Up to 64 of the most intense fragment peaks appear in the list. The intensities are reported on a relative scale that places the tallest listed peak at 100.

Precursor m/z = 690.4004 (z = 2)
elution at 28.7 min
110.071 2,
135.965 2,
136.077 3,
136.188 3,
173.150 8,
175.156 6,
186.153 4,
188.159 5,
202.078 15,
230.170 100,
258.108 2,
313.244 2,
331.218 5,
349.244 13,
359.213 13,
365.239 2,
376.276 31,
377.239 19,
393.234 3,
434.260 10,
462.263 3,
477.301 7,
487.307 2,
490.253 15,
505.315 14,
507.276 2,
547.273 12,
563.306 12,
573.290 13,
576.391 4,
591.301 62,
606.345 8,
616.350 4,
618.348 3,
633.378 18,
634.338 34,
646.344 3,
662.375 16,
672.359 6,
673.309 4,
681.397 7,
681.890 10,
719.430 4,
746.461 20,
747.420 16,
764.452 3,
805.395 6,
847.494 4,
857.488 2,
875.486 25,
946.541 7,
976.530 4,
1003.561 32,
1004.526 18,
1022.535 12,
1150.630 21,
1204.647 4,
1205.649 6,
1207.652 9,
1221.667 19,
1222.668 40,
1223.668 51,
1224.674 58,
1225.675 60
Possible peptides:
  [+229.1629]-FGAELQEK[+229.1629]: 0.98
Theoretical neutral mass: 1378.7862 Da
Precursor mass error: +0.0 ppm
Intensity explained: 43%
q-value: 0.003
Observed mass: 1378.786 Da
Peak labels: 230.170 tag ion, 258.108 internal GAE, 349.244 a1, 376.276 y1, 377.239 b1, 434.260 b2, 477.301 a3, 487.307 y2-H2O, 505.315 y2, 606.345 a4, 616.350 y3-NH3, 633.378 y3, 634.338 b4, 681.397 p-H2O++, 681.890 p-NH3++, 719.430 a5, 746.461 y4, 747.420 b5, 875.486 b6, 946.541 y6, 976.530 a7, 1003.561 y7, 1004.526 b7

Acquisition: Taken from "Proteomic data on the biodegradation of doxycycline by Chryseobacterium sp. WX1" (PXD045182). Organism(s): Chryseobacterium sp. P567. Experimental condition: strain: WX1; material: cells; time: 24 h; medium: doxycycline degradation medium. The digestion used trypsin. The spectra come from Orbitrap Exploris 480, and fragmentation was by HCD.